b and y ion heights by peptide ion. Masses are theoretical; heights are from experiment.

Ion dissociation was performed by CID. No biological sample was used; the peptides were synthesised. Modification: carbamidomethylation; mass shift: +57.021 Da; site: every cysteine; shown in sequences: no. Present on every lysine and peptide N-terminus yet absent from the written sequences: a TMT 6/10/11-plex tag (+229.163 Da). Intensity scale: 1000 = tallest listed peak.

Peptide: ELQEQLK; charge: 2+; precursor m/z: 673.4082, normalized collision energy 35
359.213:985 (b1)|373.734:30 (y4++)|376.276:896 (y1)|437.763:30 (y5++)|
472.297:597 (b2)|489.360:507 (y2)|494.305:15 (y6++)|600.355:1000 (b3)|
617.418:746 (y3)|729.398:761 (b4)|746.461:806 (y4)|857.457:940 (b5)|
874.520:731 (y5)|970.541:612 (b6)|987.604:896 (y6)

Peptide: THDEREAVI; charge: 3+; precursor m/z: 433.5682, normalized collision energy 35
132.102:20 (y1)|234.642:20 (b2++)|292.156:20 (b3++)|356.677:100 (b4++)|
416.214:10 (y7++)|499.249:10 (b6++)|534.767:270 (b7++)|583.304:60 (b3)|
584.301:1000 (b8++)

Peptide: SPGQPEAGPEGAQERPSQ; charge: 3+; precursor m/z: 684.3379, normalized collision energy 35
317.202:20 (b1)|331.161:140 (y3)|414.255:10 (b2)|487.262:100 (y4)|
549.762:150 (y10++)|578.273:150 (y11++)|599.335:250 (b4)|613.792:40 (y12++)|
616.305:80 (y5)|726.839:170 (y14++)|744.363:60 (y6)|815.401:30 (y7)|
825.430:60 (b6)|860.926:1000 (b15++)|872.422:60 (y8)|896.468:110 (b7)|
952.969:30 (b17++)|953.489:170 (b8)|1098.517:50 (y10)|1155.539:30 (y11)|
1226.576:10 (y12)

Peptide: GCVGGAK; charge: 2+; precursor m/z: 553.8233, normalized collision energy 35
287.192:180 (b1)|330.716:20 (y5++)|376.276:550 (y1)|410.731:30 (y6++)|
447.313:1000 (y2)|504.334:690 (y3)|546.291:570 (b3)|561.356:810 (y4)|
603.312:270 (b4)|660.424:810 (y5)|731.371:280 (b6)|820.455:280 (y6)

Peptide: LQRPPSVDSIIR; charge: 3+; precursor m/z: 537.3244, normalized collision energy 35
175.119:160 (y1)|288.203:20 (y2)|314.211:250 (b3++)|343.254:100 (b1)|
401.287:30 (y3)|411.263:10 (b5++)|443.753:70 (y8++)|454.779:50 (b6++)|
471.313:130 (b2)|488.319:790 (y4)|492.280:360 (y9++)|504.314:70 (b7++)|
561.827:1000 (b8++)|570.330:30 (y10++)|603.346:150 (y5)|605.343:320 (b9++)|
627.414:110 (b3)|634.359:90 (y11++)|661.885:600 (b10++)|702.414:120 (y6)|
718.427:770 (b11++)|789.446:80 (y7)|886.499:80 (y8)|983.552:170 (y9)|
1209.679:10 (b9)|1322.763:10 (b10)

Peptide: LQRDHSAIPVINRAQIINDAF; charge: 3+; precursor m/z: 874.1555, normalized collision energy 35
343.254:45 (b1)|371.724:364 (b4++)|440.254:91 (b5++)|466.193:91 (y4)|
483.770:136 (b6++)|519.288:454 (b7++)|575.830:1000 (b8++)|624.357:91 (b9++)|
627.414:45 (b3)|637.846:45 (y11++)|673.891:182 (b10++)|730.433:136 (b11++)|
735.907:45 (y13++)|742.441:227 (b4)|787.454:91 (b12++)|792.449:45 (y14++)|
901.023:45 (b14++)|940.013:45 (y17++)|965.053:364 (b15++)|966.532:45 (b6)|
1021.595:454 (b16++)|1037.569:91 (b7)|1047.558:45 (y9)|1078.137:591 (b17++)|
1135.158:227 (b18++)|1150.653:409 (b8)|1161.601:91 (y10)|1192.672:364 (b19++)|
1228.190:227 (b20++)|1274.685:91 (y11)|1470.806:454 (y13)

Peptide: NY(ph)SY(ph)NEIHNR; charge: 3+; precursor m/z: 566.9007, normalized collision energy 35
175.119:340 (y1)|213.614:280 (y3++)|270.156:340 (y4++)|289.162:390 (y2)|
334.677:60 (y5++)|344.213:80 (b1)|391.699:190 (y6++)|426.221:1000 (y3)|
513.214:390 (y7++)|539.305:920 (y4)|556.730:500 (y8++)|587.243:410 (b2)|
668.347:210 (y5)|674.275:290 (b3)|678.245:90 (y9++)|705.770:430 (b8++)|
762.792:270 (b9++)|782.390:110 (y6)|917.305:240 (b4)|1025.420:10 (y7)|
1031.347:210 (b5)|1160.390:300 (b6)|1273.474:150 (b7)

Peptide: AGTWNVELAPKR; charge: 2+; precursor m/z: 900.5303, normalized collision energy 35
301.207:130 (b1)|358.229:90 (b2)|459.276:190 (b3)|532.377:20 (y2)|
578.356:20 (y8++)|629.430:650 (y3)|645.356:150 (b4)|671.396:100 (y9++)|
700.467:420 (y4)|721.919:40 (y10++)|750.430:180 (y11++)|759.399:400 (b5)|
813.551:1000 (y5)|858.467:350 (b6)|942.593:360 (y6)|987.510:780 (b7)|
1041.662:230 (y7)|1100.594:410 (b8)|1155.705:340 (y8)|1171.631:730 (b9)|
1341.784:260 (y9)|1442.832:70 (y10)|1499.853:280 (y11)|1625.942:260 (b11)

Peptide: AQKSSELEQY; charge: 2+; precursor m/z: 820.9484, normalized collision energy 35
301.207:30 (b1)|310.140:10 (y2)|429.266:30 (b2)|480.798:40 (b5++)|
545.319:520 (b6++)|601.861:340 (b7++)|666.382:810 (b8++)|730.411:1000 (b9++)|
768.341:20 (y6)|786.524:50 (b3)|855.373:10 (y7)|873.556:20 (b4)|
960.588:20 (b5)|1089.630:90 (b6)|1202.714:90 (b7)|1212.631:30 (y8)|
1331.757:130 (b8)|1340.690:30 (y9)

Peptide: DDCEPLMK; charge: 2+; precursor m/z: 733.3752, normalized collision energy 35
345.197:310 (b1)|359.230:20 (y4++)|376.276:250 (y1)|460.224:1000 (b2)|
503.767:20 (y6++)|507.316:140 (y2)|561.280:50 (y7++)|620.255:140 (b3)|
717.453:750 (y4)|749.297:310 (b4)|846.496:120 (y5)|959.434:100 (b6)|
1006.526:870 (y6)|1090.475:170 (b7)|1121.553:340 (y7)

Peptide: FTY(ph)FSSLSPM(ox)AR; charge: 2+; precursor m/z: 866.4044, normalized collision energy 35
246.156:40 (y2)|377.239:500 (b1)|393.191:50 (y3)|478.286:250 (b2)|
490.244:790 (y4)|506.250:20 (y9++)|577.276:1000 (y5)|627.765:50 (y10++)|
678.289:30 (y11++)|690.360:260 (y6)|721.316:230 (b3)|777.392:280 (y7)|
868.384:80 (b4)|955.416:170 (b5)|1011.493:250 (y9)|1042.448:50 (b6)|
1155.532:360 (b7)|1242.565:350 (b8)|1254.522:130 (y10)|1339.617:100 (b9)|
1355.570:490 (y11)|1486.653:90 (b10)|1557.690:240 (b11)

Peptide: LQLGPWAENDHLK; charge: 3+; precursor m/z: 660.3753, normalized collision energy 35
313.713:430 (y3++)|343.254:110 (b1)|371.226:60 (y4++)|376.276:950 (y1)|
428.248:210 (y5++)|471.313:230 (b2)|489.360:1000 (y2)|492.769:100 (y6++)|
528.288:160 (y7++)|584.397:260 (b3)|621.327:20 (y8++)|626.419:400 (y3)|
641.418:550 (b4)|669.854:40 (y9++)|698.365:180 (y10++)|738.471:130 (b5)|
741.446:170 (y4)|745.883:690 (b11++)|754.907:120 (y11++)|802.425:360 (b12++)|
818.936:30 (y12++)|855.489:190 (y5)|924.550:240 (b6)|984.531:100 (y6)|
995.588:190 (b7)|1055.568:60 (y7)|1124.630:250 (b8)|1238.673:60 (b9)|
1241.648:10 (y8)|1338.700:10 (y9)|1353.700:220 (b10)|1395.722:10 (y10)

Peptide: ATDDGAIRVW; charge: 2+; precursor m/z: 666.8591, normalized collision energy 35
301.207:40 (b1)|304.166:20 (y2)|402.255:40 (b2)|460.267:30 (y3)|
515.280:590 (b8++)|516.759:50 (y9++)|517.282:550 (b3)|564.814:210 (b9++)|
573.351:40 (y4)|632.309:930 (b4)|644.388:80 (y5)|689.330:30 (b5)|
701.409:1000 (y6)|760.367:200 (b6)|816.436:500 (y7)|873.452:90 (b7)|
931.463:30 (y8)|1032.511:80 (y9)

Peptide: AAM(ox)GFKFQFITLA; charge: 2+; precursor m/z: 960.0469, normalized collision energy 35
301.207:20 (b1)|372.244:10 (b2)|519.280:20 (b3)|540.817:20 (b6++)|
564.339:10 (y5)|576.301:10 (b4)|614.352:30 (b7++)|678.381:110 (b8++)|
700.911:20 (y10++)|723.370:40 (b5)|751.915:200 (b9++)|774.428:50 (y11++)|
808.457:380 (b10++)|809.947:130 (y12++)|839.466:50 (y7)|858.981:470 (b11++)|
915.523:1000 (b12++)|1080.628:10 (b6)|1196.724:20 (y8)|1227.696:20 (b7)|
1355.755:10 (b8)|1400.814:10 (y10)|1618.886:10 (y12)